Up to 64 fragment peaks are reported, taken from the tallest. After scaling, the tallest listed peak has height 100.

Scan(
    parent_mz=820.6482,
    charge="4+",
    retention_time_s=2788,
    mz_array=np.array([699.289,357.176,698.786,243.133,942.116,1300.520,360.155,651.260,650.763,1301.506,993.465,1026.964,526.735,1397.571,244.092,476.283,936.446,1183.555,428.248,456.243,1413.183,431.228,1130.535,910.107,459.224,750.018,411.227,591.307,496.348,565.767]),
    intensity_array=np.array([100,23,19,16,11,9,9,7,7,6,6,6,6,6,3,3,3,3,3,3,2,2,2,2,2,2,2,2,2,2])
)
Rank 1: IENVPFDVTVLHESPAMAAQHGMVDDGSGKK, strong, 90%
Molecular formula: C141H223N39O47S2; Monoisotopic mass: 3278.5700 Da; Matched intensity: 35%; Observed mass: 3278.564 Da
Fragment annotation: y5+ 476.283 | y6+ 591.307 | y9+ 936.446 | y10+ 993.465 | y11+ 1130.535 | y11++ 565.767 | y20++ 1026.964 | y23++ 1183.555 | y27+++ 942.116 | b2+ 243.133 | b3+ 357.176 | b4+ 456.243 | a4+ 428.248 | internal-PFD 360.155 | internal-VPFD 459.224

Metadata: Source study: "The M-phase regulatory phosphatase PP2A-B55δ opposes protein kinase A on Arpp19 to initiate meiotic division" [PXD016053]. Sample species: Xenopus laevis. Cleavage enzyme: trypsin. Instrument: Q Exactive Plus.